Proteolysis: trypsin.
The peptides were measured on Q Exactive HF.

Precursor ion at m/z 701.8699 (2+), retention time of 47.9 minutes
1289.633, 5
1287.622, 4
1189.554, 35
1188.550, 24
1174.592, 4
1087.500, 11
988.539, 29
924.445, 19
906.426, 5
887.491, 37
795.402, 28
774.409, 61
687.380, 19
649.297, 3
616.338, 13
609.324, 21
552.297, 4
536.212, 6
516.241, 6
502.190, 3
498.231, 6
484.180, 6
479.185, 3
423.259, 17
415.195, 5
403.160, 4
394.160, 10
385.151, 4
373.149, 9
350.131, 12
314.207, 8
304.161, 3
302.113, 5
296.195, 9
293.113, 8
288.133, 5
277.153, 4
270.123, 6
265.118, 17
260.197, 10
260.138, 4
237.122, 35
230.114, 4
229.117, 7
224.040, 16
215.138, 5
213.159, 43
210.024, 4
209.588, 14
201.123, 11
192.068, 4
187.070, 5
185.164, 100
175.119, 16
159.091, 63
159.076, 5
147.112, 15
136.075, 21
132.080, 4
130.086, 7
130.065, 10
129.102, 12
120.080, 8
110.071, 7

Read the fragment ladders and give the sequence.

Charge 2+ and m/z 701.8699 put the neutral mass of the precursor at 1401.725 Da.

y ladder from the C-terminus, baseline water + proton = 19.018:
y1 175.119: +156.101 = R
y2 304.161: +129.042 = E
y? 616.338: +312.177 = an unassigned stretch
y? 687.380: +71.042 = A
y? 774.409: +87.029 = S
y? 887.491: +113.082 = L/I
y? 988.539: +101.048 = T
y? 1289.633: +301.094 = possibly D + W (order not shown)
Beyond the last y ion, up to the whole peptide (MH+): 113.10 = L/I

b-ion ladder, read starting at the N-terminus, from a single proton (1.007):
b2 229.117: +228.110 = possibly D + L/I, or E + V, or M + P (order not shown)
b3 415.195: +186.078 = W
b4 516.241: +101.046 = T

Given the precursor mass, the b ion at 229.117 and the y ion at 1289.633 break bonds that are 115.01 apart: D

What the steps support is LDWTLSA<gap 312.177>ER; they leave the rest open. Mass does not tell L from I, so L stands for either.

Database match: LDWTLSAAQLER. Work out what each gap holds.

The gap of 312.177 is AQL, calculated 312.180.
Whole peptide: calculated 1401.725 Da, measured 1401.725.

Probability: 0.99
Annotated peaks:
mz,ion
159.091,immonium W
175.119,y1
201.123,a2
229.117,b2
230.114,int SAA
304.161,y2
385.151,int DWT-18
403.160,int DWT
415.195,b3
498.231,b4-18
516.241,b4
616.338,y5
687.380,y6
774.409,y7
887.491,y8
988.539,y9
1289.633,y11